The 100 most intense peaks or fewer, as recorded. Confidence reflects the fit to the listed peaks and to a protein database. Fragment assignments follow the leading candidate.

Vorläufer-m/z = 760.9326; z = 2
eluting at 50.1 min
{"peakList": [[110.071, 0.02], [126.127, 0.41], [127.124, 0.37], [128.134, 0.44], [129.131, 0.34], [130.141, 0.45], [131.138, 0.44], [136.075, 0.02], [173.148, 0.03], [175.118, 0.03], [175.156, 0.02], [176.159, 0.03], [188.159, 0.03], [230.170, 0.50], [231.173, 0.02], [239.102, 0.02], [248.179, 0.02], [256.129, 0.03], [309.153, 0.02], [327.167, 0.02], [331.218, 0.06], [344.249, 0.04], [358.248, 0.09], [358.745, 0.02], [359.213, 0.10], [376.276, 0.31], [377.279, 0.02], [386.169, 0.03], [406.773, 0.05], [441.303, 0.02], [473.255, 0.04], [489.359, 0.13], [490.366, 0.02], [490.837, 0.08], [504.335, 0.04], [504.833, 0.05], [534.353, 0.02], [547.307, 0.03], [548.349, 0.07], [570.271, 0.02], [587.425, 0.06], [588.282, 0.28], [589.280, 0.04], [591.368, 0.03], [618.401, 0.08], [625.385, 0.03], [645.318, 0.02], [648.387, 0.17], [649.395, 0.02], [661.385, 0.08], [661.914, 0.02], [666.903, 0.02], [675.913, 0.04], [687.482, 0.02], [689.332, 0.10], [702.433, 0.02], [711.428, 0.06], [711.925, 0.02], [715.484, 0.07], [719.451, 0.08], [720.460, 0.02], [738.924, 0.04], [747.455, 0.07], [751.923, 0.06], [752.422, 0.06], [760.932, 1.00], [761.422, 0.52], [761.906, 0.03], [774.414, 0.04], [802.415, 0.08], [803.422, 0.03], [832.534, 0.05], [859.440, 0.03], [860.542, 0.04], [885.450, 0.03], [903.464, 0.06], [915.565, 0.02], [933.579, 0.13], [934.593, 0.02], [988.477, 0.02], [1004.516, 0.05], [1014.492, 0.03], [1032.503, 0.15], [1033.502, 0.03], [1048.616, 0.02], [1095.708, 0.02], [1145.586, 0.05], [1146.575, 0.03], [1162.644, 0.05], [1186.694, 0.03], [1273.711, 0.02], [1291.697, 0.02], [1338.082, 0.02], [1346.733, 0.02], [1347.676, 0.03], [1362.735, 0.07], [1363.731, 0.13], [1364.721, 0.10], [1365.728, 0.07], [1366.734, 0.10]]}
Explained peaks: 376.276 [y1 +K[TMT6plex]], 489.359 [y2 +I], 618.401 [y3 +E], 719.451 [y4 +T], 832.534 [y5 +L], 933.579 [y6 +T], 1048.616 [y7 +D], 1162.644 [y8 +N], 359.213 [b1 +[TMT6plex]-E], 473.255 [b2 +N], 588.282 [b3 +D], 689.332 [b4 +T], 802.415 [b5 +L], 903.464 [b6 +T], 1032.503 [b7 +E], 1145.586 [b8 +I], 915.565 [y6-H2O], 570.271 [b3-H2O], 885.450 [b6-H2O], 1014.492 [b7-H2O], 331.218 [a1], 774.414 [a5], 1004.516 [a7], 751.923 [p-H2O 2+], 752.422 [p-NH3 2+], 760.932 [p 2+], 230.170 [tag ion], 126.127 [reporter ion], 127.124 [reporter ion], 128.134 [reporter ion], 129.131 [reporter ion], 130.141 [reporter ion], 131.138 [reporter ion], 231.173 [tag ion 13C], 377.279 [y1 13C], 490.366 [y2 13C], 589.280 [b3 13C], 720.460 [y4 13C], 803.422 [b5 13C], 1033.502 [b7 13C]
Assignment: [TMT6plex]-ENDTLTEIK[TMT6plex]
Match confidence: firm, 99%
Next best: none
Modifications: a TMT 6/10/11-plex tag on the N-terminus and a TMT 6/10/11-plex tag on K9 | Formula: C60[13C]8H115N13[15N]2O23 | Monoisotopic mass: 1519.8499 Da | Intensity explained: 68% | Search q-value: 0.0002 | Order taken from the database: none

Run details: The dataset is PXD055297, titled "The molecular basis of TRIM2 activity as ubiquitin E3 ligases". The study covers Homo sapiens and Mus musculus. Recorded for this sample: method: TMT isobaric labelling, high pH reversed-phase fractionation, nanoLC-MS/MS DDA; fraction: fraction 7. The enzyme used for digestion was trypsin. Fragmentation by HCD.